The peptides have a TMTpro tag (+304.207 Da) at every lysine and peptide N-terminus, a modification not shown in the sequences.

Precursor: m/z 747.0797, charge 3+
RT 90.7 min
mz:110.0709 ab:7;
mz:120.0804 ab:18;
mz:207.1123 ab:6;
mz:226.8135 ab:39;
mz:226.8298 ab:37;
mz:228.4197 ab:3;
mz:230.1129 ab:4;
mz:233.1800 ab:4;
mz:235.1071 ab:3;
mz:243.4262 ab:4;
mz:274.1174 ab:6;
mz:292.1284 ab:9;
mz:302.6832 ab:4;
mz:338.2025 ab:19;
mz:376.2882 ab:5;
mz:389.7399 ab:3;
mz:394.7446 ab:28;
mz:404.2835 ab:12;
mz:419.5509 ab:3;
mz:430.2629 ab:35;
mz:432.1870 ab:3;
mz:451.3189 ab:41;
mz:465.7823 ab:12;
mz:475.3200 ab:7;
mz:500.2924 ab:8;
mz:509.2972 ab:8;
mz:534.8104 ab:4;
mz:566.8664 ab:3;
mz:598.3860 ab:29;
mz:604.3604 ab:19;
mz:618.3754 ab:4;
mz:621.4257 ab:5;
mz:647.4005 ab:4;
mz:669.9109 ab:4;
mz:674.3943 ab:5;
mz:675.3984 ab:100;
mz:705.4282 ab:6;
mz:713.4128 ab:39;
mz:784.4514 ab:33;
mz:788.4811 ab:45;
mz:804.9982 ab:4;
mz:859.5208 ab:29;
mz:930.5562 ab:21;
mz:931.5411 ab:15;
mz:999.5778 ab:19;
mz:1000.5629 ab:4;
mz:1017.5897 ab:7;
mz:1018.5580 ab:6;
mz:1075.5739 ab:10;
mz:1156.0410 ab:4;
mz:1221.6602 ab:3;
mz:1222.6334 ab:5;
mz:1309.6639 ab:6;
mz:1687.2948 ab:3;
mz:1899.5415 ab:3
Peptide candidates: {"VAEAIAASFGSFADFK": "99%"}
PTMs: only the fixed ones
Molecular formula: C92[13C]14H161N19[15N]4O29
Explained intensity: 63%
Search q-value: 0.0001
Neutral mass: 2238.217 Da
Residues the ladder does not order: S11-F12
Fragment ions: 120.08 (Imm-F), 207.11 (int(SF-CO)), 230.11 (int(AAS)), 235.11 (int(SF)), 274.12 (int(SFG-H2O)), 292.13 (int(SFG)), 376.29 (a1+), 404.28 (b1+), 451.32 (y1+), 475.32 (b2+), 598.39 (y2+), 604.36 (b3+), 647.40 (a4+), 675.40 (b4+), 713.41 (y3+), 784.45 (y4+), 788.48 (b5+), 859.52 (b6+), 930.56 (b7+), 999.58 (b8-H2O+), 1017.59 (b8+), 1018.56 (y6+), 1075.57 (y7+), 1222.63 (y8+), 1309.66 (y9+)

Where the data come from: Digestion protease: trypsin. These spectra were measured on Orbitrap Fusion Lumos.